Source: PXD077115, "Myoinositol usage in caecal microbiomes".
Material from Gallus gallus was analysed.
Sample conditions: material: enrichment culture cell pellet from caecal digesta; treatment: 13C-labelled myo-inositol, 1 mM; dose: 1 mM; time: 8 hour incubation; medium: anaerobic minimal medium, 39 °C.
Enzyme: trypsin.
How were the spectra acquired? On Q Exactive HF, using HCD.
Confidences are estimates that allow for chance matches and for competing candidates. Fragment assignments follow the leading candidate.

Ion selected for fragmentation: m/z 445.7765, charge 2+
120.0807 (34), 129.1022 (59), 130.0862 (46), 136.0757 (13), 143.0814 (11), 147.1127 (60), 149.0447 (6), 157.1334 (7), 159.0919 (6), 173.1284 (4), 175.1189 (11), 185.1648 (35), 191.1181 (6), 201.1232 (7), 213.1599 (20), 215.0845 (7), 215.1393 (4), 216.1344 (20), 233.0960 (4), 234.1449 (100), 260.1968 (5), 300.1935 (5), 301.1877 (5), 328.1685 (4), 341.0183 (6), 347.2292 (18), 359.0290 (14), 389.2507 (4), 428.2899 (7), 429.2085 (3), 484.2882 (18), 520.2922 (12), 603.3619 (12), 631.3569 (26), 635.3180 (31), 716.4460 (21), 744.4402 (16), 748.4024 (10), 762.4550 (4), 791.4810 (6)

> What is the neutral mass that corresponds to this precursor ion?
Taking the proton mass 1.00728 off the m/z and then multiplying by 2 gives 889.538 Da.

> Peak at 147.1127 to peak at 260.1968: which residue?
Delta = 113.0841; match: leucine or isoleucine (L/I) (residue mass 113.0841).

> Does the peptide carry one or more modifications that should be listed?
No, none.

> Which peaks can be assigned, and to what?
immonium F = 120.0807, y1-H2O+ = 129.1022, y1-NH3+ = 130.0862, y1+ = 147.1127, a2+ = 185.1648, b2+ = 213.1599, y2+ = 260.1968, b4+ = 484.2882, a5+ = 603.3619, b5+ = 631.3569, a6+ = 716.4460, b6+ = 744.4402, y6+ = 791.4810

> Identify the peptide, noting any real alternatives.
1. VLRDFLK (0.99)

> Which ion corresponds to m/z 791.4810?
m/z 791.4810 represents y6+, namely the last 6 residues (LRDFLK), charge 1+.

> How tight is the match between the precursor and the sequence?
m/z (calc) = 445.7765; error = -0.1 ppm.